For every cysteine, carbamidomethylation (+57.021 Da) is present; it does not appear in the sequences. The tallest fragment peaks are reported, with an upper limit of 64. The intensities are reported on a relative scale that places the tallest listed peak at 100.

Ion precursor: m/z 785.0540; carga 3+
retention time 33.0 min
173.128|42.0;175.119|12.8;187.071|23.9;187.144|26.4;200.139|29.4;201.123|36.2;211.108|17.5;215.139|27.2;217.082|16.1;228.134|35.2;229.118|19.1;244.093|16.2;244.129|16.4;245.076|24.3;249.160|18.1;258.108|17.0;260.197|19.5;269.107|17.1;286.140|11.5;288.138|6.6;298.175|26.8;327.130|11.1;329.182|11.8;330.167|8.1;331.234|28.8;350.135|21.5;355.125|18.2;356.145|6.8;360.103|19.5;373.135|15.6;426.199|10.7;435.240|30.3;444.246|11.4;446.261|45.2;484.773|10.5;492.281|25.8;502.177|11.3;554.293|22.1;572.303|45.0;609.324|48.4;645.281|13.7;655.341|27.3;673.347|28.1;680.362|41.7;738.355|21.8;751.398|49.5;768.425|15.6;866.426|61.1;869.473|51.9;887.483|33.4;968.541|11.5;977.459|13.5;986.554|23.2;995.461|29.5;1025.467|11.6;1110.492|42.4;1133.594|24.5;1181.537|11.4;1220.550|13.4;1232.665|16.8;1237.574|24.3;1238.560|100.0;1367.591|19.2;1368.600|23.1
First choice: KDQTVTITVEGADEDAAYDALK
Estimated probability: 0.99
Modified residues: none | Molecular formula: C100H161N25O40 | Theoretical neutral mass: 2352.1333 Da | Error: +2.9 ppm | Explained intensity: 78% | Bond coverage: 16 of 21 | Measured neutral mass: 2352.140 Da
What each peak is:
173.128|42.0 int(TV-CO);175.119|12.8 unknown;187.071|23.9 int(EG);187.144|26.4 int(TI-CO);200.139|29.4 unknown;201.123|36.2 int(TV);211.108|17.5 int(VE-H2O);215.139|27.2 int(TI);217.082|16.1 int(DE-CO);228.134|35.2 unknown;229.118|19.1 int(VE);244.093|16.2 int(DQ);244.129|16.4 b2;245.076|24.3 int(DE);249.160|18.1 unknown;258.108|17.0 int(EGA);260.197|19.5 y2;269.107|17.1 unknown;286.140|11.5 int(VEG);288.138|6.6 unknown;298.175|26.8 unknown;327.130|11.1 unknown;329.182|11.8 int(QTV);330.167|8.1 int(TVE);331.234|28.8 y3;350.135|21.5 int(AYD);355.125|18.2 unknown;356.145|6.8 unknown;360.103|19.5 int(DED);373.135|15.6 int(EGAD);426.199|10.7 unknown;435.240|30.3 b8-H2O^2;444.246|11.4 b8^2;446.261|45.2 y4;484.773|10.5 b9-H2O^2;492.281|25.8 unknown;502.177|11.3 unknown;554.293|22.1 b5-H2O;572.303|45.0 b5;609.324|48.4 y5;645.281|13.7 unknown;655.341|27.3 b6-H2O;673.347|28.1 b6;680.362|41.7 y6;738.355|21.8 unknown;751.398|49.5 y7;768.425|15.6 b7-H2O;866.426|61.1 y8;869.473|51.9 b8-H2O;887.483|33.4 b8;968.541|11.5 b9-H2O;977.459|13.5 y9-H2O;986.554|23.2 b9;995.461|29.5 y9;1025.467|11.6 unknown;1110.492|42.4 y10;1133.594|24.5 unknown;1181.537|11.4 y11;1220.550|13.4 y12-H2O;1232.665|16.8 unknown;1237.574|24.3 unknown;1238.560|100.0 y12;1367.591|19.2 y13;1368.600|23.1 y13 M+1

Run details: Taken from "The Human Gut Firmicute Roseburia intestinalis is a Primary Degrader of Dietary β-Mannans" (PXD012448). Sample species: Roseburia intestinalis L1-82. The study asks how the gut Firmicute Roseburia intestinalis degrades dietary β-mannans. Cultures grown on YCFA with glucose or acetylated galactoglucomannan (AcGGM) as sole carbon source were compared by label-free proteomics of gel-fractionated proteins. Experimental condition: strain: L1-82; genome: PRJNA30005; medium: YCFA with 0.5% acetylated galactoglucomannan; time: mid-exponential phase. Proteins were digested with trypsin. MS2 spectra: HCD, acquired on Q Exactive.